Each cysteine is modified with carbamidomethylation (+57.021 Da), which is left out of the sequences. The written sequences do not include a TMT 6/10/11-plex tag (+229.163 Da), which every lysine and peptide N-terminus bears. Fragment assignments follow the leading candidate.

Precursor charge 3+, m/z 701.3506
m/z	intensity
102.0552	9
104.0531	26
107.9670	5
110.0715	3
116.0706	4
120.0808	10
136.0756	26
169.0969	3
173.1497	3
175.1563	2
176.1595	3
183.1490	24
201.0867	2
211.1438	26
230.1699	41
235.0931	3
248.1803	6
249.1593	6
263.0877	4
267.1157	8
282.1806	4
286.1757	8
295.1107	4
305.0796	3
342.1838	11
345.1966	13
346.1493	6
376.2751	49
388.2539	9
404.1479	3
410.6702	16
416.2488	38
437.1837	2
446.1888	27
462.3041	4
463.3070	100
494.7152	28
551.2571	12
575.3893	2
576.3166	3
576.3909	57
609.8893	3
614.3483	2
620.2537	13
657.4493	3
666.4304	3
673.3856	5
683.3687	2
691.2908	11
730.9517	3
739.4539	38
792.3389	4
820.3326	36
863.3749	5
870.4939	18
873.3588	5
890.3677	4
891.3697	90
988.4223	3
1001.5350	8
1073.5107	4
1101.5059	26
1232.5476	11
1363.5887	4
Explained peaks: y(1) = 376.2751, y(2) = 463.3070, y(3) = 576.3909, y(4) = 739.4539, y(5) = 870.4939, y(6) = 1001.5350, b(1) = 345.1966, b(3) = 620.2537, b(4) = 691.2908, b(5) = 820.3326, b(6) = 891.3697, b(7) = 988.4223, b(8) = 1101.5059, b(9) = 1232.5476, b(10) = 1363.5887, b(6)-H2O = 873.3588, a(5) = 792.3389, a(6) = 863.3749, a(8) = 1073.5107, internal-AP = 169.0969, internal-PL-CO = 183.1490, internal-AE = 201.0867, internal-PL = 211.1438, internal-MM-CO = 235.0931, internal-MM = 263.0877, internal-MY-CO = 267.1157, internal-APL = 282.1806, internal-MY = 295.1107, internal-PLM = 342.1838, imm. E = 102.0552, imm. M = 104.0531, imm. Y = 136.0756, tag ion = 230.1699
Proposed peptide: N[+0.9840]CDAEAPLMMYISK (99%)
Mods: deamidation on N1; Calculated monoisotopic mass: 2101.0300 Da; Precursor error: +0.0 ppm; Explained intensity: 75%; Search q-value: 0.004; From protein: Elongation factor 2 (EF2, I0CF14); Position in protein: 373-386; Order not fixed by the main ion series: C2-D3

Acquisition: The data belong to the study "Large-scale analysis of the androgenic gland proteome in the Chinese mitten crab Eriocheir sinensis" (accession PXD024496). The sample was sourced from Eriocheir sinensis. Sample conditions: material: androgenic gland. Enzymatic digestion was performed using trypsin. Acquisition details: instrument Q Exactive HF, fragmentation HCD.